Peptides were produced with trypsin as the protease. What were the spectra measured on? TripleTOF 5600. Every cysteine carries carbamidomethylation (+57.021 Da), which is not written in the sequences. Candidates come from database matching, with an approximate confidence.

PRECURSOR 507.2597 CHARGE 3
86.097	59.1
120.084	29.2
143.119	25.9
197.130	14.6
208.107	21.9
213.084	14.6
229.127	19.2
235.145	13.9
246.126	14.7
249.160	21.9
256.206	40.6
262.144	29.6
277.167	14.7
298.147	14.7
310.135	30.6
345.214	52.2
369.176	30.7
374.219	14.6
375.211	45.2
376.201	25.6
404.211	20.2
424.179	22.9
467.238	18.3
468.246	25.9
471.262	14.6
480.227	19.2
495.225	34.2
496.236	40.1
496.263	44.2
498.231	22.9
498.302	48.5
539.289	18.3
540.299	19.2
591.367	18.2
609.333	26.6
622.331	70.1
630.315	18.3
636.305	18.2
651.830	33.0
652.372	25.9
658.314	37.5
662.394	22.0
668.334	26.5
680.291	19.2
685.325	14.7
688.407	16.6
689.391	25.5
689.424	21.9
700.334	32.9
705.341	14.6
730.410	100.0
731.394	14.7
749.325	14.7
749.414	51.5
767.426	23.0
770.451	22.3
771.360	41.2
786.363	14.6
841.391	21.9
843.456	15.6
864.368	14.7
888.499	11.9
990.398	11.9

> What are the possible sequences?
LYPPDNAPLAFSSK (99%)

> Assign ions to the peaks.
86.10 immonium L/I, 249.16 a2, 375.21 y7²⁺, 468.25 y4, 471.26 b4, 495.23 PPDNA internal, 539.29 y5, 622.33 y12²⁺, 652.37 y6, 700.33 b6, 731.39 y7-H2O, 749.41 y7, 771.36 b7

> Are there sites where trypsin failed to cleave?
Zero.